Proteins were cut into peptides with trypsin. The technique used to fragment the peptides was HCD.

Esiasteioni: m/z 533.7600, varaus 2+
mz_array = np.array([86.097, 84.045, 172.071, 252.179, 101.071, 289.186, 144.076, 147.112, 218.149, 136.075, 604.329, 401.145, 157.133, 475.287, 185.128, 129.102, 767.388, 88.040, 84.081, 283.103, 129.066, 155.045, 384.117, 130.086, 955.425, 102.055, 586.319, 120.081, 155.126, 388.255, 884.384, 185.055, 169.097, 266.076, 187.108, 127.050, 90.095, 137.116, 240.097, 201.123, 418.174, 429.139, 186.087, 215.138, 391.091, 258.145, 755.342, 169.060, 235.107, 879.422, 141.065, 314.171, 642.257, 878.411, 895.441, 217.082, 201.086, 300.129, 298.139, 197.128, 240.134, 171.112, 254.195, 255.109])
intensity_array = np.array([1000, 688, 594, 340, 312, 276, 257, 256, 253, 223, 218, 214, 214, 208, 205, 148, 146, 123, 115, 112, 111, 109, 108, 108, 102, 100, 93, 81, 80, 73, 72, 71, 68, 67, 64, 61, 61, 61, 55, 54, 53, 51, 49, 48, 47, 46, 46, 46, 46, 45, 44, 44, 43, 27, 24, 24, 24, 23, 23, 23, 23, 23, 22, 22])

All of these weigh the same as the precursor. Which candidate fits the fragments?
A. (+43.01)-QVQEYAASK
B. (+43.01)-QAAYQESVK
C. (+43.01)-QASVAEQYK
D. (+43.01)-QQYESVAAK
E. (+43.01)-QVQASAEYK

(D)

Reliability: 99%
Ion assignments: 84.045 -> imm E-H2O, 84.081 -> imm K-NH3, 101.071 -> imm Q, 102.055 -> imm E, 129.102 -> y1-H2O, 130.086 -> y1-NH3, 136.075 -> imm Y, 144.076 -> a1, 147.112 -> y1, 172.071 -> b1, 201.123 -> y2-NH3, 218.149 -> y2, 240.134 -> int. SVA-H2O, 258.145 -> int. SVA, 283.103 -> b2-NH3, 289.186 -> y3, 300.129 -> b2, 388.255 -> y4, 475.287 -> y5, 586.319 -> y6-H2O, 604.329 -> y6, 767.388 -> y7, 895.441 -> y8